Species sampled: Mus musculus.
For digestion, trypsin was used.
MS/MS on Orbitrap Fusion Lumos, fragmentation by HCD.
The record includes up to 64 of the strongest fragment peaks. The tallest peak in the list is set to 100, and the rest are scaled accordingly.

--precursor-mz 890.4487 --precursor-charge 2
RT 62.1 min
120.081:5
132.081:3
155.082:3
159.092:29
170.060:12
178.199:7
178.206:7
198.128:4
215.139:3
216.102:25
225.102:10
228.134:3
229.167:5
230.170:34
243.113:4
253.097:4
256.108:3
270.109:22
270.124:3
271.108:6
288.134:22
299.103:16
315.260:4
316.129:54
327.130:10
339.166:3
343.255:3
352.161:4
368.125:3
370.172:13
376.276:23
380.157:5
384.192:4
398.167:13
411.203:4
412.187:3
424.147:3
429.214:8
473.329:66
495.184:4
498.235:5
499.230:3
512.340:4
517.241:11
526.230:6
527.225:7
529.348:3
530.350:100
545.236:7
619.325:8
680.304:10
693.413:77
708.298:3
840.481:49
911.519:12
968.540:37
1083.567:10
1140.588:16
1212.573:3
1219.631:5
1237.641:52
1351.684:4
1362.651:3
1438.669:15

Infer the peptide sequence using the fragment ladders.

The 2+ precursor ion, m/z 890.4487, has neutral mass 1778.883 Da.

y-ion ladder, read starting at the C-terminus, from H2O plus a proton (19.018):
y1 376.276: +357.258 = K(+229.16)
y2 473.329: +97.053 = P
y3 530.350: +57.021 = G
y4 693.413: +163.063 = Y
y5 840.481: +147.068 = F
y6 911.519: +71.038 = A
y7 968.540: +57.021 = G
y8 1083.567: +115.027 = D
y9 1140.588: +57.021 = G
y10 1237.641: +97.053 = P
y11 1351.684: +114.043 = N
Remainder from the last y ion to MH+: 428.21 = a stretch of undetermined residues

With a proton (1.007) as the starting point, the b ladder from the N-terminus reads:
b2 316.129: +315.122 = a mass that would fit E + W
b3 429.214: +113.085 = L/I

Combined: <gap 315.122>LNPGDGAFYGPK(tmt). These steps give only the mass of each gap. L = Leu or Ile.

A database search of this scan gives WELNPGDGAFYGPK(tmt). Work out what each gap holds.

315.122 Da is WE, whose residues add up to 315.122.
Calculated mass 1778.883 Da; observed 1778.883 Da.

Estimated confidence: 99%
Peak annotations:
120.081 immonium F
155.082 internal PG
159.092 immonium W
228.134 internal LN
230.170 whole tag
270.109 internal PGD
288.134 a2
316.129 b2
327.130 internal PGDG
376.276 y1
398.167 internal PGDGA
411.203 b3-H2O
429.214 b3
473.329 y2
512.340 y3-H2O
526.230 b4-NH3
530.350 y3
545.236 internal PGDGAF
619.325 y10++
680.304 b6-NH3
693.413 y4
840.481 y5
911.519 y6
968.540 y7
1083.567 y8
1140.588 y9
1219.631 y10-H2O
1237.641 y10
1351.684 y11